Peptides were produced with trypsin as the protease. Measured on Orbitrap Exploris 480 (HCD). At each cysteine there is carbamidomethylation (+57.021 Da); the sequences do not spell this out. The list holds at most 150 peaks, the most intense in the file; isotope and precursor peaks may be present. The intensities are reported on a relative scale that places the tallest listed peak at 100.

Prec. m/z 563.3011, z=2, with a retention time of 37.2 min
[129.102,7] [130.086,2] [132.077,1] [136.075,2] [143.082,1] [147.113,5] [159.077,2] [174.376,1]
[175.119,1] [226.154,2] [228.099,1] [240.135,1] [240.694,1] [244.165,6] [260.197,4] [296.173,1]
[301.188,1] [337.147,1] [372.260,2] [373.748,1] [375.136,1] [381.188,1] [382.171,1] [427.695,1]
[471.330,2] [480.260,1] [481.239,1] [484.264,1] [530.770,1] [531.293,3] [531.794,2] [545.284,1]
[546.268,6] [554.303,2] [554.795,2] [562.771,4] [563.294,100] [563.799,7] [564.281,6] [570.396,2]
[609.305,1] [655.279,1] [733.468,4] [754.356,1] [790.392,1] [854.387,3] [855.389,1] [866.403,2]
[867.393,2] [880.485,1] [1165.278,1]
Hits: {"TGSM[+15.9949]YVVKPK": 0.99}
Chemical formula: C50H84N12O15S; Theoretical neutral mass: 1124.5900 Da; Explained intensity: 23%; Cleavages seen: 8 of 9; Neutral mass: 1124.588 Da
Annotated peaks:
* 147.113 = y(1)
* 244.165 = y(2)
* 372.260 = y(3)
* 471.330 = y(4)
* 570.396 = y(5)
* 733.468 = y(6)
* 880.485 = y(7)
* 484.264 = y(8)^2
* 159.077 = b(2)
* 655.279 = b(6)
* 754.356 = b(7)
* 129.102 = y(1)-H2O
* 130.086 = y(1)-NH3
* 226.154 = y(2)-H2O
* 228.099 = b(3)-H2O
* 375.136 = b(4)-H2O
* 481.239 = b(9)-H2O^2
* 554.303 = precursor-H2O^2
* 554.795 = precursor-NH3^2
* 136.075 = Imm-Y